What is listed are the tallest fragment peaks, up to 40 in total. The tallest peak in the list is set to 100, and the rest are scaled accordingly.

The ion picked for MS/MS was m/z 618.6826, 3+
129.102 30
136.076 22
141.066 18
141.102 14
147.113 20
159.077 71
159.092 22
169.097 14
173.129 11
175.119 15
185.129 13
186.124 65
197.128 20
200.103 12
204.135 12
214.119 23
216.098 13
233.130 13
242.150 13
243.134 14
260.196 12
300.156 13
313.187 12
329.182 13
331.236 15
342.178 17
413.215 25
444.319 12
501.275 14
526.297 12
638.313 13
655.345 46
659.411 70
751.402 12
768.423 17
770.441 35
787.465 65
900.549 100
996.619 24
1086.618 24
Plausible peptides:
1) NVQALEIE[Carbamidomethyl]LQSQLALK | 0.90
PTMs: carbamidomethylation on E8
Monoisotopic mass: 1853.0258 Da
Share of listed intensity explained: 73%
Backbone bonds with an ion: 13 of 15
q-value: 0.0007
Stretches of unproven order: N1-V2, S11-Q12
Ion assignments:
147.11 → y1
260.20 → y2
331.24 → y3
444.32 → y4
659.41 → y6
787.47 → y7
900.55 → y8
1086.62 → y9
214.12 → b2
342.18 → b3
413.22 → b4
526.30 → b5
655.35 → b6
768.42 → b7
129.10 → y1-H2O
770.44 → y7-NH3
638.31 → b6-NH3
751.40 → b7-NH3
186.12 → a2
185.13 → int. AL
200.10 → int. QA
216.10 → int. QS
242.15 → int. LQ
243.13 → int. LE
300.16 → int. IE[Carbamidomethyl]
313.19 → int. QAL
329.18 → int. LQS

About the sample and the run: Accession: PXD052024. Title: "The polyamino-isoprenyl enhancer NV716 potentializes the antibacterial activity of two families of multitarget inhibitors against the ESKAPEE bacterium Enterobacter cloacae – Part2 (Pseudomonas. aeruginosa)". In terms of species, the sample is from Pseudomonas aeruginosa BWHPSA046. Recorded for this sample: strain: PAO1; material: total cell lysate; extract: streptavidin enrichment of desthiobiotin-clicked proteins. Protein cleavage by trypsin. Acquisition instrument: Q Exactive Plus. These are deconvoluted peaks, so an ion of higher charge, the precursor included, can appear at its 1+ m/z.